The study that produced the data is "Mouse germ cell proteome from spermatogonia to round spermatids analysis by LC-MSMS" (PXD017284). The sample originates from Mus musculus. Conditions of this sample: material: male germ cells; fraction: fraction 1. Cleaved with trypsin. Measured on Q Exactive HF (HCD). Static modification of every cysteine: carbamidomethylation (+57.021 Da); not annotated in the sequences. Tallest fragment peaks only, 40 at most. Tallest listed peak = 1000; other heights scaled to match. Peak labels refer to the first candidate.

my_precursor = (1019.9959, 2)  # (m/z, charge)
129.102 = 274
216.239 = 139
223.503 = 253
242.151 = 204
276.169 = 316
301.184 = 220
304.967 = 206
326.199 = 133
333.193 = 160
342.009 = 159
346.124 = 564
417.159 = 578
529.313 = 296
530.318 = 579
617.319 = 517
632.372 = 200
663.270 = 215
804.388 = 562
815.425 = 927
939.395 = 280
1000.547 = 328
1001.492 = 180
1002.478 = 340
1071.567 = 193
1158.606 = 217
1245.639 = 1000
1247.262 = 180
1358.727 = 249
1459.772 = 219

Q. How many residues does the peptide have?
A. 20 amino acid residues.

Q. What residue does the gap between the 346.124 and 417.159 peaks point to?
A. The step is 71.035; alanine (A) has residue mass 71.037 and matches it.

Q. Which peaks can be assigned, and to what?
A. 617.319: y6, 815.425: y8 +PT, 1000.547: y10 +GK, 1071.567: y11 +A, 1158.606: y12 +S, 1245.639: y13 +S, 1358.727: y14 +I, 1459.772: y15 +T, 346.124: b3 +TED, 417.159: b4 +A, 129.102: y1-H2O

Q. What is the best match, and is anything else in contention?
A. TEDAYTISSAGKPTPSTQGK
P(correct): 99%

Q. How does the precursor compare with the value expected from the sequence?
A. Calc. m/z 1020.0000, error -4.0 ppm.

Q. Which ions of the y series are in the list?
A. y6, y8, y10, y11, y12, y13, y14 and y15.